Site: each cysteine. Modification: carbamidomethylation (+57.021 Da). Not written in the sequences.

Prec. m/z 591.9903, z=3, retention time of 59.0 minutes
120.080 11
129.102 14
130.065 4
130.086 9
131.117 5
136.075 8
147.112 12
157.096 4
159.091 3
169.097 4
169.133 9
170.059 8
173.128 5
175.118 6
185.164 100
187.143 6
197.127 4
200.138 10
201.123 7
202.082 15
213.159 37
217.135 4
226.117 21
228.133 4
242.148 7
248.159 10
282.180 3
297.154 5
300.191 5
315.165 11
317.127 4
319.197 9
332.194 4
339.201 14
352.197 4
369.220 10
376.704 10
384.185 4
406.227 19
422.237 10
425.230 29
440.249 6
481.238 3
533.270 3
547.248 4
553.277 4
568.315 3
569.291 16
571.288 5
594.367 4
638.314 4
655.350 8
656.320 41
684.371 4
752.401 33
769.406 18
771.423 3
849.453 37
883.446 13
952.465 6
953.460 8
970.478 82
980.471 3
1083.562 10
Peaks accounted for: 175.118 -> y1, 369.220 -> y3, 568.315 -> y5, 655.350 -> y6, 752.401 -> y7, 376.704 -> y7^2+, 849.453 -> y8, 425.230 -> y8^2+, 242.148 -> b2, 339.201 -> b3, 352.197 -> y3-17, 297.154 -> internal AQP, 384.185 -> internal PSAQ, 440.249 -> internal PQIT, 481.238 -> internal PPSAQ, 571.288 -> internal PQITM, 684.371 -> internal PQITMI
ID: LQPQITMIPPSAQPPR (prob. 0.99)
Formula: C79H132N22O22S; Calculated mass: 1772.9607 Da; Precursor error: -6.6 ppm; Matched intensity: 24%; Backbone bonds with an ion: 8 of 15; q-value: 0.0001; Observed mass: 1772.949 Da

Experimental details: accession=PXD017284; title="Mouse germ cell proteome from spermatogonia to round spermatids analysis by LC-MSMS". The sample was obtained from Mus musculus. The sample: material: male germ cells; fraction: fraction 5. Protein cleavage by trypsin. The instrument in this experiment was Q Exactive HF; ions were fragmented by HCD.